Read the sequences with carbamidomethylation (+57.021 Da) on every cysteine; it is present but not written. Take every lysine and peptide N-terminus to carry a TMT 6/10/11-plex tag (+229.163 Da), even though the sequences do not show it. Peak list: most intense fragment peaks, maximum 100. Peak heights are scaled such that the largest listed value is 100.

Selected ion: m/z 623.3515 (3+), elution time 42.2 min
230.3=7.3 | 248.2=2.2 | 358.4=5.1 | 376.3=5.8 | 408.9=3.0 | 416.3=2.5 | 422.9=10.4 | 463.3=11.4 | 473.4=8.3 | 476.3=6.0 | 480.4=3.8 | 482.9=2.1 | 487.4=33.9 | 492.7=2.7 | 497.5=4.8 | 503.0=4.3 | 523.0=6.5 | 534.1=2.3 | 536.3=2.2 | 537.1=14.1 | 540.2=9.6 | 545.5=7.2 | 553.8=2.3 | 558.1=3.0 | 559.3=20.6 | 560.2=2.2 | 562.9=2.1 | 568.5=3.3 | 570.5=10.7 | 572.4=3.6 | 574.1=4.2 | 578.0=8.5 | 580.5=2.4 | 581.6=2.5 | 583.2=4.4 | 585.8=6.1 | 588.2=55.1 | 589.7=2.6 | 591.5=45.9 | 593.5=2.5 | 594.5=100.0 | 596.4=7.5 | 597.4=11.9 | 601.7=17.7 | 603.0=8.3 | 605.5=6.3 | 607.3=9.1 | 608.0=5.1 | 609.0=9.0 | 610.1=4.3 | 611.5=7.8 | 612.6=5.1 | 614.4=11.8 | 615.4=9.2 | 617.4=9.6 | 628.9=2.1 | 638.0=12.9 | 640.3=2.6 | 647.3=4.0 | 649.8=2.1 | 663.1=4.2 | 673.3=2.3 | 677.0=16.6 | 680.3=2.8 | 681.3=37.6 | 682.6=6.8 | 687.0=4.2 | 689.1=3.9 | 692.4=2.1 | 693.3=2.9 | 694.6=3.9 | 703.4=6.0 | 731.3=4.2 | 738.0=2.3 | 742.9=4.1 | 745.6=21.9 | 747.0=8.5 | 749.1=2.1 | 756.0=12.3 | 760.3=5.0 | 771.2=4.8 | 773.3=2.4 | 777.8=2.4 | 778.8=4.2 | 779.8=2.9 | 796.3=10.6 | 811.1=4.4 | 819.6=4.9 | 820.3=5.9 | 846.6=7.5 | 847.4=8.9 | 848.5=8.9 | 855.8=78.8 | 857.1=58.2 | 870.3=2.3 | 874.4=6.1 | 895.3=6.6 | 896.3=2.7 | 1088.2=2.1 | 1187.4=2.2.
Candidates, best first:
1. QKEEVDSMSK, very strong
Modifications: only the fixed ones
Chemical formula: C71[13C]12H141N16[15N]3O26S
Calculated monoisotopic mass: 1867.0329 Da
Matched intensity: 28%
Cleavages seen: 8 of 9
From protein: PHD finger protein 3 (PHF3, Q92576)
Location: 1094-1103
Organism: Homo sapiens
Residues whose order the peaks leave open: K2-E3
Ion assignments:
  376.3 y1
  463.3 y2
  681.3 y4
  796.3 y5
  756.0 y9++
  422.9 b3++
  487.4 b4++
  537.1 b5++
  638.0 b7++
  594.5 b6++ or y3
  747.0 b9++ or y9-H2O++
  617.4 prec-H2O+++

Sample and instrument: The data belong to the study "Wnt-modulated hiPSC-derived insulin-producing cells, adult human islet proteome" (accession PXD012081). Sample origin: Homo sapiens. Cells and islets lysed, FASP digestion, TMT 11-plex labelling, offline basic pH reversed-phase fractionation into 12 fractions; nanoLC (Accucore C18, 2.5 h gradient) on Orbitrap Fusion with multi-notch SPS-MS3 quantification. The peptides come from proteins digested with trypsin. MS instrument: Orbitrap Fusion | fragmentation: CID. Fragment m/z values are accurate only to about 0.5.